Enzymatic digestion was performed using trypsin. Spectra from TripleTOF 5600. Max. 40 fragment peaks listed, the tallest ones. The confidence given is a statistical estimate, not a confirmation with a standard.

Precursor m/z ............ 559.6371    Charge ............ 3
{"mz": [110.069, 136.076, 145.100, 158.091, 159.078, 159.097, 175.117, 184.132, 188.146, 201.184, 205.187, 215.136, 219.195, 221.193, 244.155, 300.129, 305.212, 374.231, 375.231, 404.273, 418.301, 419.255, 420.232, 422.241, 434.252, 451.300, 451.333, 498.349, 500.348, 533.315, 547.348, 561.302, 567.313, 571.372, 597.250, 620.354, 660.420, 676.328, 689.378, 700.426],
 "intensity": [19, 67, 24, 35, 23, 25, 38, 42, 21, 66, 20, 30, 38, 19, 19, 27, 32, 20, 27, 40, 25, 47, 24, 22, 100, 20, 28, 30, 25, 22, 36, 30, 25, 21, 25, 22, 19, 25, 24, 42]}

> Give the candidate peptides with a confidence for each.
[iTRAQ8plex]-ELINNLDADSLR
Estimated confidence: 99%

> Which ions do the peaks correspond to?
175.117: y1 | 375.231: y3 | 561.302: y5 | 676.328: y6 | 434.252: b1 | 547.348: b2 | 660.420: b3 | 158.091: y1-NH3 | 305.212: tag ion

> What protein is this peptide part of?
S1 motif domain-containing protein (SRBD1, A0ABI7X310), residues 251 to 262.

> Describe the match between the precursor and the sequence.
We calculate m/z 559.6422, so the error is -9.1 ppm.

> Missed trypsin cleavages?
No.